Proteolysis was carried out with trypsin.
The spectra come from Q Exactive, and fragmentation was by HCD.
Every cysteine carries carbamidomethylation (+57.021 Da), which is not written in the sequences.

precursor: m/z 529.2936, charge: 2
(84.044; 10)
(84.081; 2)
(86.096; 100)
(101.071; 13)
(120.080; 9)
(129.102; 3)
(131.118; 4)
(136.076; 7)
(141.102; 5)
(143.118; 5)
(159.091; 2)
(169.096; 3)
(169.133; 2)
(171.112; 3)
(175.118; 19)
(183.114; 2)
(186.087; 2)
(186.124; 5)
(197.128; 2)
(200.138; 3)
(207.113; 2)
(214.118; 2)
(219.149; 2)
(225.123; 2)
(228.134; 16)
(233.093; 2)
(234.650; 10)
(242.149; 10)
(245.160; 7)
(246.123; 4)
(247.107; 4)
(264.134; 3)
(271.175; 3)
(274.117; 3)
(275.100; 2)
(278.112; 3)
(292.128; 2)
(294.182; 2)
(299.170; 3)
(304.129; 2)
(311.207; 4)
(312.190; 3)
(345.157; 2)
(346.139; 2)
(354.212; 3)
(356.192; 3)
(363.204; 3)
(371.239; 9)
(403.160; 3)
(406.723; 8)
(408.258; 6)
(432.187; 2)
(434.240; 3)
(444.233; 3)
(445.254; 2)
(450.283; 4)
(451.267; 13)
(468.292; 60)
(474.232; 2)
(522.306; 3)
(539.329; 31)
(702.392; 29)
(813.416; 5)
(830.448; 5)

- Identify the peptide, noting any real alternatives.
  - GGLQYAPPVR (firm, 99%)

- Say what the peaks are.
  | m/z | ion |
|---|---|
| 84.044 | immonium Q-NH3 |
| 86.096 | immonium L/I |
| 101.071 | immonium Q |
| 136.076 | immonium Y |
| 141.102 | int(AP-CO) |
| 143.118 | int(GL-CO) |
| 169.096 | int(AP) |
| 169.133 | int(PV-CO) |
| 171.112 | int(GL) |
| 175.118 | y1 |
| 197.128 | int(PV) |
| 200.138 | a3 |
| 228.134 | b3 |
| 242.149 | int(LQ) |
| 264.134 | int(QY-CO) |
| 292.128 | int(QY) |
| 294.182 | int(PPV) |
| 299.170 | int(GLQ) |
| 354.212 | y3-NH3 |
| 356.192 | b4 |
| 371.239 | y3 |
| 450.283 | y4-H2O |
| 451.267 | y4-NH3 |
| 468.292 | y4 |
| 522.306 | y5-NH3 |
| 539.329 | y5 |
| 702.392 | y6 |
| 813.416 | y7-NH3 |
| 830.448 | y7 |

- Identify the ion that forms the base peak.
  The signal at m/z 86.096 corresponds to immonium L/I, namely the immonium ion of leucine or isoleucine.

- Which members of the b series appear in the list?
  b3 and b4.

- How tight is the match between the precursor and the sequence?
  The calculated m/z equals 529.2931; accordingly, the error equals +1.0 ppm.